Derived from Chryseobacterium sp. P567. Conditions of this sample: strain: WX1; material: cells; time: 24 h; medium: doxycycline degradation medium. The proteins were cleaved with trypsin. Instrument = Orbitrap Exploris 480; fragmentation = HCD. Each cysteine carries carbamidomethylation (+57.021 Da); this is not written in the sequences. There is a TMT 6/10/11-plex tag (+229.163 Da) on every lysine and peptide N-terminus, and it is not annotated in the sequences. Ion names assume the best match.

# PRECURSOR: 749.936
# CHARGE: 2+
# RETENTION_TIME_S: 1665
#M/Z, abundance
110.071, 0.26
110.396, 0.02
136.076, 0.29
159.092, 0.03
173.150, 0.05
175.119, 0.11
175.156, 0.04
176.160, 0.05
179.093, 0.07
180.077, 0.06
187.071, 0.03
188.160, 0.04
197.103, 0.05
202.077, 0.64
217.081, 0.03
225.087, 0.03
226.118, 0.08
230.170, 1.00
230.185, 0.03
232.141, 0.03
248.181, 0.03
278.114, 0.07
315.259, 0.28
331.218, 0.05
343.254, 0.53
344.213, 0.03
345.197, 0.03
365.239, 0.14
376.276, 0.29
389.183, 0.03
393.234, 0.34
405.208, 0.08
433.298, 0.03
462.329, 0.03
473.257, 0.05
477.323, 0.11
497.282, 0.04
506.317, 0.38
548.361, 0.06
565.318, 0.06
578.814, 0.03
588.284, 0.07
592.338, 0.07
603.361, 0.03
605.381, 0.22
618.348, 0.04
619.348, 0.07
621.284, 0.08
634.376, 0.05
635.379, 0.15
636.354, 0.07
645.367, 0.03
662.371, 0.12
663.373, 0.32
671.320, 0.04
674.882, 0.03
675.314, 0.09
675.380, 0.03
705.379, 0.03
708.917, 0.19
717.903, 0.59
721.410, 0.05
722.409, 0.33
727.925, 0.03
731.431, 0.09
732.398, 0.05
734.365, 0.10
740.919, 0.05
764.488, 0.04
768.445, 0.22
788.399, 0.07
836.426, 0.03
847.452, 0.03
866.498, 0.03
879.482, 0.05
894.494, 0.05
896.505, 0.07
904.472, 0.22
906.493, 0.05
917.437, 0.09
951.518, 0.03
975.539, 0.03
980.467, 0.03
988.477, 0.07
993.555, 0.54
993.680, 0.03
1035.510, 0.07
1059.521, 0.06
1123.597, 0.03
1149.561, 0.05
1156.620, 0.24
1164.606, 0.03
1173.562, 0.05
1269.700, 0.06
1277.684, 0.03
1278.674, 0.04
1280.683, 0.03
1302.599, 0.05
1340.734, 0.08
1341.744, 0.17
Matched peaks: Imm-Y = 136.076 | intact tag = 230.170 | a1 = 315.259 | b1 = 343.254 | y1 = 376.276 | internal YPQ = 389.183 | y2 = 477.323 | y7++ = 497.282 | b2 = 506.317 | y3 = 548.361 | y8++ = 578.814 | y4 = 605.381 | b4 = 731.431 | y5 = 768.445 | a5 = 866.498 | y6-NH3 = 879.482 | b5 = 894.494 | y6 = 896.505 | b6 = 951.518 | y7-H2O = 975.539 | y7 = 993.555 | b8 = 1123.597 | y8 = 1156.620
Candidate: IYPQYGATK
Estimated probability: 0.99
Modified residues: only the fixed ones
Cleavages seen: 8 of 8
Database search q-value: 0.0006